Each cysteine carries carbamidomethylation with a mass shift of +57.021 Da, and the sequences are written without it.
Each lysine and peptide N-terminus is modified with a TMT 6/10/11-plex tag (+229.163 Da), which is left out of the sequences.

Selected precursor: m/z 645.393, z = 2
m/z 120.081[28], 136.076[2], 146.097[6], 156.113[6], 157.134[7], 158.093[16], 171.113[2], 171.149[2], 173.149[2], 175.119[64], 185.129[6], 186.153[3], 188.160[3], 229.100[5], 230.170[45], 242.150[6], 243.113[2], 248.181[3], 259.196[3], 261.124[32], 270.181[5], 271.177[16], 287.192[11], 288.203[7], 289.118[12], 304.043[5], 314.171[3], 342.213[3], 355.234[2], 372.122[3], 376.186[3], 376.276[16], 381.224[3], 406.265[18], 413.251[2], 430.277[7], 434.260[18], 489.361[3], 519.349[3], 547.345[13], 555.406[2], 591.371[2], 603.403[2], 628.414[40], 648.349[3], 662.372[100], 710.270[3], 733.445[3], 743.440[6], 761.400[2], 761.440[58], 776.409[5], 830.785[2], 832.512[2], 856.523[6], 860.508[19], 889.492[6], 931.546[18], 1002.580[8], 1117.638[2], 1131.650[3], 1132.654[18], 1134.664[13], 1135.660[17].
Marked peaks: imm. F 120.081 | int AL-CO 157.134 | y1-NH3 158.093 | int VA 171.113 | y1 175.119 | int AL 185.129 | tag ion 230.170 | int VAA 242.150 | a1 259.196 | int VVA 270.181 | y2-NH3 271.177 | b1 287.192 | y2 288.203 | int DVV 314.171 | y3-NH3 342.213 | int VAAL 355.234 | int FLD 376.186 | a2 406.265 | y4-NH3 413.251 | y4 430.277 | b2 434.260 | a3 519.349 | b3 547.345 | y6 628.414 | b4 662.372 | a5 733.445 | y7 743.440 | b5 761.440 | a6 832.512 | y8 856.523 | b6 860.508 | b7 931.546 | b8 1002.580
Peptide candidates:
1. GFLDVVAALR (0.99)
Modified residues: only the fixed ones | Elemental formula: C57[13C]4H101N14[15N]O15 | Theoretical neutral mass: 1288.7706 Da | Share of listed intensity explained: 74% | Cleavages seen: 9 of 9 | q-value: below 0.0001 | Measured neutral mass: 1288.771 Da | Stretches of unproven order: none

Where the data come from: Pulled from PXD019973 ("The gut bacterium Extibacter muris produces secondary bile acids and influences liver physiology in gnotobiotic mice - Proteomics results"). Derived from Mus musculus. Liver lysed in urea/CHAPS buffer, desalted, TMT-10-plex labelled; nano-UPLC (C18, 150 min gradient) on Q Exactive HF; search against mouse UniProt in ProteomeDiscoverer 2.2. Sample details: material: liver. Protease for the digest: trypsin. Measured on Q Exactive HF.